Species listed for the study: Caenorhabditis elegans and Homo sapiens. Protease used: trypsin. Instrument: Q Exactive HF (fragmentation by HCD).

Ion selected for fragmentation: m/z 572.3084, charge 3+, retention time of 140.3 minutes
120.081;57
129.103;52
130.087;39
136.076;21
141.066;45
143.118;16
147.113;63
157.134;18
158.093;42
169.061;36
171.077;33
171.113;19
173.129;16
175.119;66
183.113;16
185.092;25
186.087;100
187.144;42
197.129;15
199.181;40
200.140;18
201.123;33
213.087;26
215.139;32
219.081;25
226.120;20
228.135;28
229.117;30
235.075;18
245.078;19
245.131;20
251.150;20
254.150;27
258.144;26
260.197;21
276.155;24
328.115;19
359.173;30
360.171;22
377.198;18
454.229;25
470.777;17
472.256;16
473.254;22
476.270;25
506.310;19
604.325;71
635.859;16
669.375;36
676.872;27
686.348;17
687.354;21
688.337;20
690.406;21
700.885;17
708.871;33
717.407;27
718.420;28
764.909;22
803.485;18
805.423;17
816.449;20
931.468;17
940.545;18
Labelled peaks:
y1-H2O	129.103
y1-NH3	130.087
y1	147.113
a2	158.093
b2-NH3	169.061
b2	186.087
y2-H2O	258.144
y2	276.155
y8 2+	470.777
y4	476.270
y12-CH4SO 2+	676.872
y6	690.406
y12 2+	708.871
y7	803.485
y8	940.545
Assignment: ANISM[+15.9949]IEHLLTTVEK (99%)
PTMs: oxidation on M5 | Chemical formula: C74H127N19O25S | Mass error: +3.6 ppm | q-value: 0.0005 | From protein: Metaxin-2 homolog (mtx-2, P34599) | Protein's organism: Caenorhabditis elegans | Order not fixed by the main ion series: A1-N2, S4-E7, L10-T11, T12-V13